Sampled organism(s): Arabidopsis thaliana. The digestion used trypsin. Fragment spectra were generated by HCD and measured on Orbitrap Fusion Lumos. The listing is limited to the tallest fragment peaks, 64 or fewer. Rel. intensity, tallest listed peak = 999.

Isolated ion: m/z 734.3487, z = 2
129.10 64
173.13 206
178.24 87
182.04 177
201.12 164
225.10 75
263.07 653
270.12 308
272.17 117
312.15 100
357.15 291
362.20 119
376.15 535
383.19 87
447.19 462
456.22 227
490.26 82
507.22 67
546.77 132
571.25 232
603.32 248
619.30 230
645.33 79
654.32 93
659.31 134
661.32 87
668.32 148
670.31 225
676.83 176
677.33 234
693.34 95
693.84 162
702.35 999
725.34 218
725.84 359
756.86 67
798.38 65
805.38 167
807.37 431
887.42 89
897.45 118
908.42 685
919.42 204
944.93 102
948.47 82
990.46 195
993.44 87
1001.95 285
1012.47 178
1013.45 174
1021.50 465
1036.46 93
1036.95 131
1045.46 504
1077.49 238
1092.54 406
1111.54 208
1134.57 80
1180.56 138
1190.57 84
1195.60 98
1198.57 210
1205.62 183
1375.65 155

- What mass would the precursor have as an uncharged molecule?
  With 1.00728 as the proton mass, (m/z − 1.00728) × 2 = 1466.683 Da.

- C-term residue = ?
  N, that is, asparagine.

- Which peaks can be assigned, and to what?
  y2 270.12; y3 357.15; y4 456.22; y5 571.25; y6 670.31; y7 807.37; y8 908.42; y9 1021.50; y10 1092.54; y10(2+) 546.77; y11 1205.62; y11(2+) 603.32; y12(2+) 676.83; b2 263.07; b3 376.15; b4 447.19; b6 661.32; b7 798.38; b8 897.45; b9 1012.47; b10 1111.54; b11 1198.57; b12(2+) 668.32; b3-CH4SO 312.15; b4-CH4SO 383.19; b9-CH4SO 948.47; b11-CH4SO 1134.57; b11-H2O 1180.56; b12-H2O(2+) 659.31; precursor-CH4SO(2+) 702.35; precursor-H2O(2+) 725.34; precursor-NH3(2+) 725.84; int SH 225.10; y12(2+)+i 677.33

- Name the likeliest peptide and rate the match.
  DM[Oxidation]LALTHVDVSHN
Match confidence: 99%

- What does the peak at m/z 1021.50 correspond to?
  m/z 1021.50, ion y9, the last 9 residues (LTHVDVSHN), charge 1+.